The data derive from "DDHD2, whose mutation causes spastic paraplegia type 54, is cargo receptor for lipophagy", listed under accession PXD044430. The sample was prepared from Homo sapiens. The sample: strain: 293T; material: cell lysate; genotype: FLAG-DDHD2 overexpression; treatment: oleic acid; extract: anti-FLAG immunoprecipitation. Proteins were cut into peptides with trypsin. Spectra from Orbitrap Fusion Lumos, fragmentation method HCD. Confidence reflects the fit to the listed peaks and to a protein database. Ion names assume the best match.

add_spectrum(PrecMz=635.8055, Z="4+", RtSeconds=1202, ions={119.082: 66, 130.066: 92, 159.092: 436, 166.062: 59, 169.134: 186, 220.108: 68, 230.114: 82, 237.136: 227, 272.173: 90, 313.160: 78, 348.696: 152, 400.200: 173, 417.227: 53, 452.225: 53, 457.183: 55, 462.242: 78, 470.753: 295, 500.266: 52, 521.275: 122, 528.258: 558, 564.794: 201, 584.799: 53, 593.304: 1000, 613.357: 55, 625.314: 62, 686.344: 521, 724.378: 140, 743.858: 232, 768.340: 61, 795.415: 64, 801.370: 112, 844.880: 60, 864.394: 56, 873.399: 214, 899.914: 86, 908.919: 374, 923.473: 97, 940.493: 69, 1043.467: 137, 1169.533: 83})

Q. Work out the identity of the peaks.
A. 272.173: y2 +PR | 613.357: y5 +QGR | 940.493: y8 +PTE | 470.753: y8++ | 521.275: y9++ +T | 564.794: y10++ +S | 593.304: y11++ +G | 686.344: y12++ +W | 743.858: y13++ +D | 801.370: y14++ +D | 844.880: y15++ +S | 873.399: y16++ +G | 908.919: y17++ +A | 237.136: b2 +VH | 400.200: b3 +Y | 528.258: b4 +Q | 625.314: b5 +P | 313.160: b5++ | 724.378: b6 +V | 795.415: b7 +A | 1169.533: b11 | 899.914: b17++ | 923.473: y8-NH3 | 462.242: y8-NH3++ | 864.394: y16-H2O++ | 500.266: a4 | 159.092: Imm-W

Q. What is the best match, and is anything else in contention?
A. {"VHYQPVAGSDDWGSTPTEQGRPR": "very high"}

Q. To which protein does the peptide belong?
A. Triacylglycerol hydrolase DDHD2 (DDHD2, O94830), residues 170 to 192.

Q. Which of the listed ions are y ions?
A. y2, y5, y8, y9, y10, y11, y12, y13, y14, y15, y16 and y17.

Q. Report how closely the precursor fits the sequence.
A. The m/z should be 635.8033 in theory, so the error is +3.5 ppm.

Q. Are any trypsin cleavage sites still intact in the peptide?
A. Count: 0.